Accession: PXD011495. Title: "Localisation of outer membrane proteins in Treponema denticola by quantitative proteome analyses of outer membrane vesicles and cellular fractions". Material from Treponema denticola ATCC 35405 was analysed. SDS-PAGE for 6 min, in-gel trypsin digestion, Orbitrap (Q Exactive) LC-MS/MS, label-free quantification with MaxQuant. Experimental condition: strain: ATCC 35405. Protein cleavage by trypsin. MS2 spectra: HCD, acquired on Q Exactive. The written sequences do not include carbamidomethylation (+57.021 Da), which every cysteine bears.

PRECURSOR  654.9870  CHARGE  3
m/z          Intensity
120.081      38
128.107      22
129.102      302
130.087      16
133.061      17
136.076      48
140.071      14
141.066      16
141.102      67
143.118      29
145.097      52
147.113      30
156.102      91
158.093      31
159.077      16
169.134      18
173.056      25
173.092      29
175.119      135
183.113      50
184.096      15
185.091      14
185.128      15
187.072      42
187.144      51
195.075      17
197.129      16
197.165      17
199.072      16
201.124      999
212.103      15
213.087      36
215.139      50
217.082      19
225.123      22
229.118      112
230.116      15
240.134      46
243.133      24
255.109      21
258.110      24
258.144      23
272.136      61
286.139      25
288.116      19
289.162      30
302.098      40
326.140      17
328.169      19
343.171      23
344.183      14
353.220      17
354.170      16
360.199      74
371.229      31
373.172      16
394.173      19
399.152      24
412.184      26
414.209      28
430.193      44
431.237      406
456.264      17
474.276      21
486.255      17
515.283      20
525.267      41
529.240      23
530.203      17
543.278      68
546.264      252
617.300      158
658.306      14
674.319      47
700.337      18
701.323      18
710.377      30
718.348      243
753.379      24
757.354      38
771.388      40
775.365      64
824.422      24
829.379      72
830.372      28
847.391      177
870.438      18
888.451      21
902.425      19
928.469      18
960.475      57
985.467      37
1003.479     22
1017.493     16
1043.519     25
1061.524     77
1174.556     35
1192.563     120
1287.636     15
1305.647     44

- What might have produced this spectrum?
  {"DIGDEKIMTIETADAANR": "99%"}

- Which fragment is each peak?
  201.124 [a2] | 431.237 [y4] | 546.264 [y5] | 718.348 [y7] | 847.391 [y8] | 617.300 [y6] | 175.119 [y1] | 1192.563 [y11] | 229.118 [b2] | 1061.524 [y10] | 360.199 [y3] | 829.379 [y8-H2O] | 272.136 [y2-NH3] | 960.475 [y9] | 145.097 [TA-CO internal] | 187.144 [TI-CO internal] | 215.139 [TI internal] | 1305.647 [y12] | 430.193 [GDEK internal] | 187.072 [AD internal] | 771.388 [b7] | 302.098 [GDE internal] | 985.467 [b9-H2O] | 1174.556 [y11-H2O] | 158.093 [y1-NH3] | 371.229 [EKI internal] | 289.162 [y2] | 173.092 [TA internal] | 830.372 [y8-NH3] | 414.209 [y4-NH3] | 173.056 [GD internal] | 286.139 [b3] | 1043.519 [y10-H2O] | 243.133 [IE internal] | 258.110 [ADA internal] | 753.379 [b7-H2O] | 343.171 [y3-NH3] | 529.240 [y5-NH3] | 258.144 [a3] | 225.123 [IE-H2O internal] | 1003.479 [b9] | 474.276 [KIMT internal] | 902.425 [b8] | 700.337 [y7-H2O] | 701.323 [y7-NH3] | 353.220 [EKI-H2O internal] | 486.255 [DEKI internal] | 197.129 [TI-H2O internal] | 159.077 [AD-CO internal] | 373.172 [DEK internal] | 1287.636 [y12-H2O] | 658.306 [b6] | 344.183 [TIE internal]

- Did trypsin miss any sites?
  Yes: after K6 (1 in all).

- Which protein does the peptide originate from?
  Flagellin (TDE_1477, Q73MN1), residues 181 to 198.